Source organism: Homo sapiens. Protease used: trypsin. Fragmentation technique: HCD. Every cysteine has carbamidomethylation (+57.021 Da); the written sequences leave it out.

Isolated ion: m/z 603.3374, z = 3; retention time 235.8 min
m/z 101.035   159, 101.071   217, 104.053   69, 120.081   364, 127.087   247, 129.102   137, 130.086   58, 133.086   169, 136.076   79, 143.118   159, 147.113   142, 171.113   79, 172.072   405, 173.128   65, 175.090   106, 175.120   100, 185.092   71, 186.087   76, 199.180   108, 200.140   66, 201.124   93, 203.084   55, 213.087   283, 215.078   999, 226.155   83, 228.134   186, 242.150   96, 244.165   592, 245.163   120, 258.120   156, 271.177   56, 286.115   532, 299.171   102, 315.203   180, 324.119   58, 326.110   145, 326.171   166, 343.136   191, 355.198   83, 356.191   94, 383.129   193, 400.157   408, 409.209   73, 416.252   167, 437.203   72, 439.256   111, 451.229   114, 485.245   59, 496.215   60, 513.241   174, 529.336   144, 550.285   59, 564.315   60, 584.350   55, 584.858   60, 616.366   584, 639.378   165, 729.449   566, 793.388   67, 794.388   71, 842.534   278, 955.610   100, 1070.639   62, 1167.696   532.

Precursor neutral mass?
Subtract 1.00728 from the m/z and multiply the result by 3: 1806.990 Da.

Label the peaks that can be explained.
b2 215.078
y2 244.165
y6 616.366
y7 729.449
b3 286.115
y11 1167.696
b5 400.157
int PD 213.087
y8 842.534
Imm-Q 101.071
b5-NH3 383.129
b4 343.136
int GGI 228.134
y3 315.203
b6 513.241
y4 416.252
int PDL 326.171
y12-H2O^2+ 639.378
int GI-CO 143.118
b1 101.035
a3 258.120
b4-NH3 326.110
y5 529.336
y1 147.113
y1-H2O 129.102
int PDLL 439.256
int GIQ 299.171
y9 955.610
int IQ 242.150
int GGIQ 356.191
int IS 201.124
y2-H2O 226.155
int GI 171.113
int NA 186.087
int PD-CO 185.092
int IS-CO 173.128
y10 1070.639
b6-NH3 496.215
a6 485.245
y1-NH3 130.086
y11^2+ 584.350

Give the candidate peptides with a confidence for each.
{"[Carbamyl]-GNAGGIQPDLLISLTAPK": "very high"}

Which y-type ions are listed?
y1, y2, y3, y4, y5, y6, y7, y8, y9, y10 and y11.

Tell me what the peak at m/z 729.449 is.
That's y7 at m/z 729.449, in other words the last 7 residues (ISLTAPK), charge 1+.

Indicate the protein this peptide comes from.
NAD(P)H-hydrate epimerase (NAXE, Q8NCW5), residues 228 to 245.

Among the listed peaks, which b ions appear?
b1, b2, b3, b4, b5 and b6.